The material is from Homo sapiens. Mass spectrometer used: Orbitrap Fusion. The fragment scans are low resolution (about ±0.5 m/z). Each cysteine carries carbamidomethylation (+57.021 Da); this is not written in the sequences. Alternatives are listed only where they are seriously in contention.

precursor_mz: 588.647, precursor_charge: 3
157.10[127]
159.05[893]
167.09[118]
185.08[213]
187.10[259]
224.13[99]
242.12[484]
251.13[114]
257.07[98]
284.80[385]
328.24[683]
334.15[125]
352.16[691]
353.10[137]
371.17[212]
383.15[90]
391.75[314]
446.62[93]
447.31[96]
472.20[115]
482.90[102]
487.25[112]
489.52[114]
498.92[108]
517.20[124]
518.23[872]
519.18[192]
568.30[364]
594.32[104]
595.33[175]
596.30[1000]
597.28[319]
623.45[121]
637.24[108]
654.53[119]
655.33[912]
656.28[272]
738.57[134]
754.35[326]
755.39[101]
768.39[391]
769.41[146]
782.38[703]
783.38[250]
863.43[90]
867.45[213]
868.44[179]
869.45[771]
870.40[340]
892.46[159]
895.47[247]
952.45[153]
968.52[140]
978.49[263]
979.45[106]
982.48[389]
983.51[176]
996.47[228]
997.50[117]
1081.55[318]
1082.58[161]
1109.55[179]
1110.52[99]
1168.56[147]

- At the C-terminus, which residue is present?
  Arginine (R)

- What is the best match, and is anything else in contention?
  1. R(+10.01)GQPFWLTLHFEGR(+10.01): almost certain

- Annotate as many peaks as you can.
  185.08 = y1; 242.12 = y2; 371.17 = y3; 518.23 = y4; 655.33 = y5; 768.39 = y6; 869.45 = y7; 982.48 = y8; 1168.56 = y9; 224.13 = b2; 352.16 = b3; 596.30 = b5; 782.38 = b6; 391.75 = b6²⁺; 895.47 = b7; 996.47 = b8; 498.92 = b8²⁺; 1109.55 = b9; 167.09 = y1-H2O; 637.24 = y5-H2O; 482.90 = y8-H2O²⁺; 334.15 = b3-H2O; 978.49 = b8-H2O; 568.30 = a5; 754.35 = a6; 328.24 = y8³⁺ or y5²⁺; 159.05 = imm. W; 353.10 = b3 13C; 519.18 = y4 13C; 597.28 = b5 13C; 656.28 = y5 13C; 769.41 = y6 13C; 783.38 = b6 13C; 870.40 = y7 13C; 979.45 = b8-H2O 13C; 983.51 = y8 13C; 997.50 = b8 13C; 1110.52 = b9 13C

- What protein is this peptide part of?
  Protein-glutamine gamma-glutamyltransferase 2 (TGM2, P21980), residues 35 to 48.